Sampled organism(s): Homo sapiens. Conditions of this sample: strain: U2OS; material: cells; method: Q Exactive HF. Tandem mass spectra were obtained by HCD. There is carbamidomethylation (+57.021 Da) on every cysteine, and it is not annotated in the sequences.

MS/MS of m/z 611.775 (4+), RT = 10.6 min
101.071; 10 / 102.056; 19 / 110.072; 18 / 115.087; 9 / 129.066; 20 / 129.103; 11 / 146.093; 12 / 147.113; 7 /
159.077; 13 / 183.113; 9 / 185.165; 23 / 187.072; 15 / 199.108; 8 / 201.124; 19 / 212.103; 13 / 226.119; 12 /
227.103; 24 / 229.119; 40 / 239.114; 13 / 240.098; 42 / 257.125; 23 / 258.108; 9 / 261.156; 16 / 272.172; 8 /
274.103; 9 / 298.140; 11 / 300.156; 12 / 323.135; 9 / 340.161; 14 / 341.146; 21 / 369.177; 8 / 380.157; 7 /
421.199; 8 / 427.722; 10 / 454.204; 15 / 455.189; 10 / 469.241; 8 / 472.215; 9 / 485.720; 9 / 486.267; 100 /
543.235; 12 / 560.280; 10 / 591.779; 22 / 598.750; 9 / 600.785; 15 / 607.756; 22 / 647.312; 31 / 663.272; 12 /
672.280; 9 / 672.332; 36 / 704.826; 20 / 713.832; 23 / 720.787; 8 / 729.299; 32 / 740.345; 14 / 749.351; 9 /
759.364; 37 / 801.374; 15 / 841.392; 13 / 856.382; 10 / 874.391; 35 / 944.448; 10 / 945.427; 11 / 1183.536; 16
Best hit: SEGAKIDASKNEEDEGHSNSSPR
Posterior probability: 90%
Monoisotopic mass: 2443.0848 Da; Cleavages seen: 10 of 22; Measured neutral mass: 2443.071 Da
What each peak is: immonium E 102.06 | immonium H 110.07 | y2 272.17 | b3 274.10 | y8++ 421.20 | y9++ 485.72 | y10++ 543.24 | y5 560.28 | y11-H2O++ 598.75 | y11++ 607.76 | y6 647.31 | y12-H2O++ 663.27 | y12++ 672.28 | y13-NH3++ 720.79 | y13++ 729.30 | y8 841.39